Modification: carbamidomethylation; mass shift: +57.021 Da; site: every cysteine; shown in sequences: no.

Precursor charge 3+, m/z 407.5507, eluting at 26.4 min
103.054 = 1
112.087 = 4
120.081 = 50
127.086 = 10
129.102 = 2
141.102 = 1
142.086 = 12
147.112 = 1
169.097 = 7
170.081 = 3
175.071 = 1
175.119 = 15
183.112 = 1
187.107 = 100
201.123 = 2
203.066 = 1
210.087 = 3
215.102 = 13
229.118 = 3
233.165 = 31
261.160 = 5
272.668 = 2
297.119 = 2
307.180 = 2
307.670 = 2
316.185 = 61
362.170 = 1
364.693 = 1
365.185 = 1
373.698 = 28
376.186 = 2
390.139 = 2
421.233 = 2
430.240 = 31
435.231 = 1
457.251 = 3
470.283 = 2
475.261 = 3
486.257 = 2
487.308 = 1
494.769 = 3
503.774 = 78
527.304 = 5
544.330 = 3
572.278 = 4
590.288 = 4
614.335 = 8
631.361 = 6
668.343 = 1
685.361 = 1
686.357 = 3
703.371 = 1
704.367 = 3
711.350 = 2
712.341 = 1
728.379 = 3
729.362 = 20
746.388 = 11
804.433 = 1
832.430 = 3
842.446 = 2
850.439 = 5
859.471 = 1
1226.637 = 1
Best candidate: DVFIDSGGVRR
ID confidence: 99%
Chemical formula: C52H85N17O17 | Calculated mass: 1219.6309 Da | Error: -0.5 ppm | Explained intensity: 86% | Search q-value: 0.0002 | Protein match: Queuosine 5'-phosphate N-glycosylase/hydrolase (QNG1, Q5T6V5)
Annotation:
103.054 = 1 [none]
112.087 = 4 [imm. R-NH3]
120.081 = 50 [imm. F]
127.086 = 10 [none]
129.102 = 2 [none]
141.102 = 1 [none]
142.086 = 12 [none]
147.112 = 1 [none]
169.097 = 7 [none]
170.081 = 3 [none]
175.071 = 1 [DS-CO internal]
175.119 = 15 [y1]
183.112 = 1 [none]
187.107 = 100 [a2]
201.123 = 2 [ID-CO internal]
203.066 = 1 [DS internal]
210.087 = 3 [none]
215.102 = 13 [b2]
229.118 = 3 [ID internal]
233.165 = 31 [FI-CO internal]
261.160 = 5 [FI internal]
272.668 = 2 [y5^2+]
297.119 = 2 [none]
307.180 = 2 [y6-H2O^2+]
307.670 = 2 [y6-NH3^2+]
316.185 = 61 [y6^2+]
362.170 = 1 [b3]
364.693 = 1 [y7-H2O^2+]
365.185 = 1 [y7-NH3^2+]
373.698 = 28 [y7^2+]
376.186 = 2 [FID internal]
390.139 = 2 [none]
421.233 = 2 [y8-H2O^2+]
430.240 = 31 [y8^2+]
435.231 = 1 [none]
457.251 = 3 [none]
470.283 = 2 [y4-NH3]
475.261 = 3 [none]
486.257 = 2 [none]
487.308 = 1 [y4]
494.769 = 3 [y9-H2O^2+]
503.774 = 78 [y9^2+]
527.304 = 5 [y5-NH3]
544.330 = 3 [y5]
572.278 = 4 [none]
590.288 = 4 [none]
614.335 = 8 [y6-NH3]
631.361 = 6 [y6]
668.343 = 1 [none]
685.361 = 1 [none]
686.357 = 3 [none]
703.371 = 1 [none]
704.367 = 3 [none]
711.350 = 2 [none]
712.341 = 1 [none]
728.379 = 3 [y7-H2O]
729.362 = 20 [y7-NH3]
746.388 = 11 [y7]
804.433 = 1 [none]
832.430 = 3 [none]
842.446 = 2 [y8-NH3]
850.439 = 5 [none]
859.471 = 1 [y8]
1226.637 = 1 [none]

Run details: This sample is of Homo sapiens origin. Experimental condition: material: right atrium biopsy; clinical group: mitral valve regurgitation; fraction: 3. The peptides come from proteins digested with trypsin. Acquired on Q Exactive with HCD.